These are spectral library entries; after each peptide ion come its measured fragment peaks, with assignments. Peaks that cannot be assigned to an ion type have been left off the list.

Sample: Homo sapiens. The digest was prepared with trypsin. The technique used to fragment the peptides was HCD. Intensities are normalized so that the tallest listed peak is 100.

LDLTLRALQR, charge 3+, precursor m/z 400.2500
112.087 (1) = immonium R-NH3
158.092 (1) = y1-NH3
175.119 (12) = y1
187.144 (4) = LT-CO internal
201.124 (17) = a2
215.139 (2) = LT internal
229.118 (11) = b2
378.745 (7) = y6^2
420.756 (1) = y7-NH3^2
429.269 (23) = y7^2
476.806 (4) = y8-H2O^2
477.296 (3) = y8-NH3^2
485.811 (81) = y8^2
487.299 (5) = y4
534.319 (9) = y9-H2O^2
543.324 (100) = y9^2
626.375 (5) = y5-NH3
739.459 (4) = y6-NH3
840.505 (7) = y7-NH3
Estimated probability: 90%

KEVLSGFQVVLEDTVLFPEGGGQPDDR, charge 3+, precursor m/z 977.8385
120.082 (5) = immonium F
175.120 (7) = y1
199.109 (3) = PE-CO internal
213.161 (3) = VL internal
227.104 (4) = PE internal
243.136 (3) = LE internal
290.148 (15) = y2
328.116 (5) = PDD internal
357.216 (2) = b3
358.164 (3) = LED internal
459.213 (3) = LEDT internal
470.301 (5) = b4
494.784 (3) = b9^2
502.229 (16) = y4
514.229 (27) = y10^2
526.231 (5) = PEGGGQ internal
544.316 (3) = b10^2
557.334 (3) = b5
587.765 (10) = y11^2
600.857 (3) = b11^2
665.384 (3) = b12^2
687.307 (3) = y6
722.889 (2) = b13^2
744.331 (5) = y7
761.423 (3) = b7
764.412 (15) = b14-H2O^2
773.418 (14) = b14^2
801.351 (18) = y8
813.947 (5) = b15-H2O^2
889.484 (5) = b8
930.396 (7) = y9
988.555 (11) = b9
1010.429 (3) = y10-NH3
1027.451 (100) = y10
1087.622 (15) = b10
1157.499 (2) = y11-NH3
1174.519 (33) = y11
1200.709 (8) = b11
1287.606 (20) = y12
1329.750 (2) = b12
1386.682 (2) = y13
1527.813 (2) = b14-H2O
1757.993 (2) = b16
Estimated probability: 99%